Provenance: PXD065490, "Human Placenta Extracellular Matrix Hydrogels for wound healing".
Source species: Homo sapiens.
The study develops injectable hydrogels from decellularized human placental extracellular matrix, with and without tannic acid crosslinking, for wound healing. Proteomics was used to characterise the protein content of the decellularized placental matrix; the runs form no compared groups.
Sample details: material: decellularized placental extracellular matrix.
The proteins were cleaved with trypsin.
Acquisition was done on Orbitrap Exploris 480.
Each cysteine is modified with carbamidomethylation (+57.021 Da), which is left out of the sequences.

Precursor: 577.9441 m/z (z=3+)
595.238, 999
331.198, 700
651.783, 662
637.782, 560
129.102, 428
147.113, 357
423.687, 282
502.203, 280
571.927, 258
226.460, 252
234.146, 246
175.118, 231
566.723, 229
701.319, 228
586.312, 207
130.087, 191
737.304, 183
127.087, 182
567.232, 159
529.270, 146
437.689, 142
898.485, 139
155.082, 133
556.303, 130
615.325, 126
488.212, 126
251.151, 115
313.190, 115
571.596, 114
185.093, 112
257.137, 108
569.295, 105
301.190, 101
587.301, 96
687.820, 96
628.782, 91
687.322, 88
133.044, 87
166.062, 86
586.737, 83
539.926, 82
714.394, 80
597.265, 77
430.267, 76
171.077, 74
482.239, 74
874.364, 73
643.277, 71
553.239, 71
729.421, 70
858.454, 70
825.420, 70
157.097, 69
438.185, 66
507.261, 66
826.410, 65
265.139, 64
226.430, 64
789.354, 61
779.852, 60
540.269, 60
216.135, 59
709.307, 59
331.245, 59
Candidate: ERYQCHEEGLVPSK [near certain]
Calculated monoisotopic mass: 1730.8046 Da
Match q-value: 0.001
Protein match: Laminin subunit beta-2 (LAMB2, P55268)
Protein positions: 745-758
Species: Homo sapiens
Observed mass: 1730.810 Da
Termini: one end was not made by the enzyme
Interpreted peaks: [(595.238, "b9(2+)"), (331.198, "y3"), (651.783, "b10(2+)"), (129.102, "y1-H2O"), (147.113, "y1"), (502.203, "b7(2+)"), (571.927, "p-H2O(3+)"), (234.146, "y2"), (566.723, "b8(2+)"), (701.319, "b11(2+)"), (130.087, "y1-NH3"), (737.304, "b5"), (437.689, "b6(2+)"), (313.190, "y3-H2O"), (185.093, "int. PS"), (133.044, "imm C(cam)"), (430.267, "y4"), (874.364, "b6"), (643.277, "b10-NH3(2+)"), (729.421, "y7"), (858.454, "y8"), (157.097, "y3-H2O(2+)"), (216.135, "y2-H2O"), (709.307, "a5")]